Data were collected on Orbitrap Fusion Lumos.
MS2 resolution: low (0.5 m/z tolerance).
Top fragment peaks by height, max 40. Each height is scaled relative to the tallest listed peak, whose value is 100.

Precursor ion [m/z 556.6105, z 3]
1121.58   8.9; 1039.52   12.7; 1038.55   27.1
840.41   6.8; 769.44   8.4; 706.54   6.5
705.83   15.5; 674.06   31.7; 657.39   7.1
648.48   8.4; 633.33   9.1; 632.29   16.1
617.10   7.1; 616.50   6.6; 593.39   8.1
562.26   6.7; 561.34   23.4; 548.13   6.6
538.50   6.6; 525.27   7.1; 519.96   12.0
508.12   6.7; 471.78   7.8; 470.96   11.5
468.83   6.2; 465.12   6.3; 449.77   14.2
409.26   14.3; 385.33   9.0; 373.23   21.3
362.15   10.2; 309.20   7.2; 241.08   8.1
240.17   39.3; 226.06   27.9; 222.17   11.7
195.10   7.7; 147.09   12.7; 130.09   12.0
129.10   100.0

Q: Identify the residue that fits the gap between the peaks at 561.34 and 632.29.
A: Gap 70.95: alanine (A), residue mass 71.04.

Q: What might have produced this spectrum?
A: EKPQM[Oxidation]PTAHAAQSQK
Est. probability: 0.99

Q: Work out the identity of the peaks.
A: 129.10 [y1-H2O], 240.17 [b2-H2O], 1038.55 [y10], 561.34 [y5], 632.29 [y6], 705.83 [y13 2+], 147.09 [y1], 1039.52 [y10 isotope], 519.96 [y10 2+], 470.96 [y13 3+ or y9 2+], 362.15 [y3], 385.33 [y7 2+], 769.44 [y7], 648.48 [y12-H2O 2+], 593.39 [y11 2+], 657.39 [y12 2+], 840.41 [y8], 562.26 [y5 isotope]

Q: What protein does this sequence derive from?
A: Ubiquitin-associated protein 2 (Ubap2, Q91VX2), residues 15 to 29.

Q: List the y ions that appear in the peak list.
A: y1, y3, y5, y6, y7, y8, y10, y11, y12 and y13.

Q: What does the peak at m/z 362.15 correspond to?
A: That peak, m/z 362.15, is y3: the last 3 residues (SQK), charge 1+.

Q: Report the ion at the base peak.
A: m/z 129.10: y1-H2O, the last residue (K), charge 1+ after loss of water.